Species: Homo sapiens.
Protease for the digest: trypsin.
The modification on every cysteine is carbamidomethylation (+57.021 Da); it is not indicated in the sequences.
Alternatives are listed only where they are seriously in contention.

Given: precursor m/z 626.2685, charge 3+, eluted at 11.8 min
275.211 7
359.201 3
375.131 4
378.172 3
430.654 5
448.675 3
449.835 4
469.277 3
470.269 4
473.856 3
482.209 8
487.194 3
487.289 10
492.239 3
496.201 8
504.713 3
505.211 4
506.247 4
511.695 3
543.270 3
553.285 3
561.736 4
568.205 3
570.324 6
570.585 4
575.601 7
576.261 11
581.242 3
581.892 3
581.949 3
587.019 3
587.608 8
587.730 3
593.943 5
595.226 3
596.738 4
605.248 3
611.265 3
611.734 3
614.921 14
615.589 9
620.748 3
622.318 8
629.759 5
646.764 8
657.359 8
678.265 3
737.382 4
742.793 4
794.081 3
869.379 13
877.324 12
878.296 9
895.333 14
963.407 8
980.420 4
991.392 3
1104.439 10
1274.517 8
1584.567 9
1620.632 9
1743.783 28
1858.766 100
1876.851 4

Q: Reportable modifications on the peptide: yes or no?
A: Yes. Reportable: phosphorylation on Y5 and phosphorylation on T10.

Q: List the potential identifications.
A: QKHEY[+79.9663]ELNST[+79.9663]PDKK
Posterior probability: 95%

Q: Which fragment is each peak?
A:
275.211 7 y2
359.201 3 unknown
375.131 4 b5-NH3++
378.172 3 y6++
430.654 5 unknown
448.675 3 unknown
449.835 4 unknown
469.277 3 y4-H2O
470.269 4 y4-NH3
473.856 3 unknown
482.209 8 unknown
487.194 3 unknown
487.289 10 y4
492.239 3 unknown
496.201 8 b7-NH3++
504.713 3 b7++
505.211 4 unknown
506.247 4 unknown
511.695 3 unknown
543.270 3 unknown
553.285 3 unknown
561.736 4 b8++
568.205 3 unknown
570.324 6 y5-H3PO4
570.585 4 unknown
575.601 7 unknown
576.261 11 unknown
581.242 3 unknown
581.892 3 unknown
581.949 3 unknown
587.019 3 unknown
587.608 8 unknown
587.730 3 unknown
593.943 5 unknown
595.226 3 unknown
596.738 4 b9-NH3++
605.248 3 b9++
611.265 3 unknown
611.734 3 unknown
614.921 14 unknown
615.589 9 unknown
620.748 3 unknown
622.318 8 unknown
629.759 5 unknown
646.764 8 b10-H3PO4++
657.359 8 y6-H3PO4
678.265 3 unknown
737.382 4 unknown
742.793 4 unknown
794.081 3 unknown
869.379 13 y7
877.324 12 b6-H2O
878.296 9 unknown
895.333 14 b6
963.407 8 unknown
980.420 4 unknown
991.392 3 b7-NH3
1104.439 10 b8-H2O
1274.517 8 unknown
1584.567 9 b12-H2O
1620.632 9 y12
1743.783 28 unknown
1858.766 100 unknown
1876.851 4 unknown